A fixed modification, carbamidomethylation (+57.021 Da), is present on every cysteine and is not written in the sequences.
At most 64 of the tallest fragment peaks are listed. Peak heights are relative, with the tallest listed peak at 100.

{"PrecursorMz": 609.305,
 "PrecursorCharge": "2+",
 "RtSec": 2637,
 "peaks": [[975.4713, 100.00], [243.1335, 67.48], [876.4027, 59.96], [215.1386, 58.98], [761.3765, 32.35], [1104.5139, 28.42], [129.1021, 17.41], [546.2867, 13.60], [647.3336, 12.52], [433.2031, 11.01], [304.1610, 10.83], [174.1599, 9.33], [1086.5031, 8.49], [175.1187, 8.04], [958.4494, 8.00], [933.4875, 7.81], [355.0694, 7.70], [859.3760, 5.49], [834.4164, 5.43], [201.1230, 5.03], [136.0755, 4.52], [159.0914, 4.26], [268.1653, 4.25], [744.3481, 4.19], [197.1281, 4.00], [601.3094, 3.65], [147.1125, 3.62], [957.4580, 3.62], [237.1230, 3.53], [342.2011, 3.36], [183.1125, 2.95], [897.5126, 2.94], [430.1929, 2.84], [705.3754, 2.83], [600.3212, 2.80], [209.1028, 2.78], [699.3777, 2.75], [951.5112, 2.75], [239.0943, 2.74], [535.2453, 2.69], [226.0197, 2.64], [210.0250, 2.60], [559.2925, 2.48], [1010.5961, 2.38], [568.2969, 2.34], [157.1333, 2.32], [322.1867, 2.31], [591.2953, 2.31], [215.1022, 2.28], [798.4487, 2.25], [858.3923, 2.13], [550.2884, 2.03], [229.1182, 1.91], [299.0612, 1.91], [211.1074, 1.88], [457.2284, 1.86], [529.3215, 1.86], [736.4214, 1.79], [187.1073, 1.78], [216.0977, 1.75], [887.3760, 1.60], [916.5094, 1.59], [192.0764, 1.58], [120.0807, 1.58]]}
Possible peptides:
1. IEVDNTLEER 0.99
Modifications: none; Chemical formula: C50H84N14O21; Intensity explained: 77%; Cleavages seen: 9 of 9; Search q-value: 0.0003; Protein: V-type proton ATPase subunit E (VMA4, O94072); Position in protein: 190-199; Measured neutral mass: 1216.595 Da
Peak labels: 175.1187 y1 | 187.1073 VD-CO internal | 201.1230 EV-CO internal | 211.1074 EV-H2O internal | 215.1022 VD internal | 215.1386 a2 | 216.0977 NT internal | 229.1182 EV internal | 243.1335 b2 | 304.1610 y2 | 342.2011 b3 | 430.1929 y7-NH3 2+ | 433.2031 y3 | 457.2284 b4 | 546.2867 y4 | 647.3336 y5 | 744.3481 y6-NH3 | 761.3765 y6 | 858.3923 y7-H2O | 859.3760 y7-NH3 | 876.4027 y7 | 957.4580 y8-H2O | 958.4494 y8-NH3 | 975.4713 y8 | 1086.5031 y9-H2O | 1104.5139 y9
Looks chimeric with: AHLVVPNLEAR, 2+, precursor 609.85. Ions: 209.1028 b2 | 322.1867 b3 | 699.3777 y6 | 798.4487 y7 | 897.5126 y8 | 1010.5961 y9

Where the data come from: The biological source of the sample is Candida albicans. Conditions of this sample: strain: SC5314; material: biofilm-derived extracellular vesicles; medium: RPMI 1640 with HEPES; time: 48 h biofilm growth. Digestion was done with trypsin. Which instrument? Q Exactive HF.